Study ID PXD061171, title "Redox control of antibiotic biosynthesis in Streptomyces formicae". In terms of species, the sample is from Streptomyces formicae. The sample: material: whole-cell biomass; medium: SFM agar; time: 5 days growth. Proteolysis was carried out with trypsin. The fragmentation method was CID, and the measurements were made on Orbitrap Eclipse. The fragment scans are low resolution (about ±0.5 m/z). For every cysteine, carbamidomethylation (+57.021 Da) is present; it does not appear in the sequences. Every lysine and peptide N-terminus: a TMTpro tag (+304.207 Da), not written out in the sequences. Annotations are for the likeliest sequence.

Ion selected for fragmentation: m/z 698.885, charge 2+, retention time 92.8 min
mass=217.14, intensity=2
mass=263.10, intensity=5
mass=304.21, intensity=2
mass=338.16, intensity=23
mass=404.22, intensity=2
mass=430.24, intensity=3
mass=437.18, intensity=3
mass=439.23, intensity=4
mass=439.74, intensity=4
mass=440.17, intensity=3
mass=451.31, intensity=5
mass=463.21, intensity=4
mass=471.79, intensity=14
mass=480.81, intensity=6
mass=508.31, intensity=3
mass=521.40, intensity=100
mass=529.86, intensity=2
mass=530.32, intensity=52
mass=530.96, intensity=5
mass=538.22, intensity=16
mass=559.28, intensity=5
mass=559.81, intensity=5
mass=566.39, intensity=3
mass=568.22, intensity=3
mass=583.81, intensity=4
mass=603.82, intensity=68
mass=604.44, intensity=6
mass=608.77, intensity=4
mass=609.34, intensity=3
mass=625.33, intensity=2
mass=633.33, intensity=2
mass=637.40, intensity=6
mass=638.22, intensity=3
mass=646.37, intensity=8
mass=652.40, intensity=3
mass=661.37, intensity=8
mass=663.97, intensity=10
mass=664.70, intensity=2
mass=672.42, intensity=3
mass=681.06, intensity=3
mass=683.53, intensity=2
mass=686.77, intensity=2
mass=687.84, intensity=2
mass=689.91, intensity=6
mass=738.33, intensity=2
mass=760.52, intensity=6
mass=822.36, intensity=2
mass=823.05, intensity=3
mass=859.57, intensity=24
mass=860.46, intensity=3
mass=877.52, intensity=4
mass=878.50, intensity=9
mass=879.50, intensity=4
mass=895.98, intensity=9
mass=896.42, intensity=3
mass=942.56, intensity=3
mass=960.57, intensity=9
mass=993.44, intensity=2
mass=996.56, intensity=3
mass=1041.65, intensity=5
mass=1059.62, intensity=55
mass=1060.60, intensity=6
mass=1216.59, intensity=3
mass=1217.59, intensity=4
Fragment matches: 338.16 [y3 +FDG], 437.18 [y4 +V], 538.22 [y5 +T], 637.40 [y6 +V], 993.44 [y10], 404.22 [b1 +V], 760.52 [b5], 859.57 [b6 +V], 960.57 [b7 +T], 1059.62 [b8 +V], 942.56 [b7-H2O], 1041.65 [b8-H2O], 604.44 [a3], 661.37 [a4], 689.91 [precursor-H2O²⁺], 638.22 [y6+i], 860.46 [b6+i], 1060.60 [b8+i]
Match: VLDGAVTVFDG, 0.99
PTMs: only the fixed ones | Elemental formula: C57[13C]7H102N12[15N]2O20 | Explained intensity: 32% | Bond coverage: 5 of 10 | Taxon: Streptomyces formicae | Precursor neutral mass: 1395.755 Da | Order taken from the database: L2-A5, F9-G11